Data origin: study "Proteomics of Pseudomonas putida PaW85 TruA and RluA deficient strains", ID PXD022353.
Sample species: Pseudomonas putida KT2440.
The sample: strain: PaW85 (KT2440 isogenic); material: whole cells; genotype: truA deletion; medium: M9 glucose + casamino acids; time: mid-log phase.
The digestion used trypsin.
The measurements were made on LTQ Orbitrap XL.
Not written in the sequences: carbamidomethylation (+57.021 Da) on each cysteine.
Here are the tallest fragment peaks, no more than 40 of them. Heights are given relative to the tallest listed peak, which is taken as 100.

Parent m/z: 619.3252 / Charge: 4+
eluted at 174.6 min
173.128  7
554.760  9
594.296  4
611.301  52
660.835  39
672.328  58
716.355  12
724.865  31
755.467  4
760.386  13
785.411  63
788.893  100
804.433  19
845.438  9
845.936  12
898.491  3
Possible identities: {"TRDVAELLGAQVLNAGDYEQRR": "90%"}
Mods: none; Backbone bonds with an ion: 8 of 21; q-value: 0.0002; From protein: Phosphate acetyltransferase (pta, Q88PS4); Protein positions: 215-236; Taxon: Pseudomonas putida; Residues whose order the peaks leave open: T1-E6, N14-R22
Peaks accounted for: {"y14++": 788.893, "b7+": 785.411, "b6+": 672.328, "y10++": 611.301, "y11++": 660.835, "y12++": 724.865, "y13++": 760.386, "y15++ 13C": 845.936, "y12-NH3++": 716.355, "y15++": 845.438, "y9++": 554.760, "b8+": 898.491}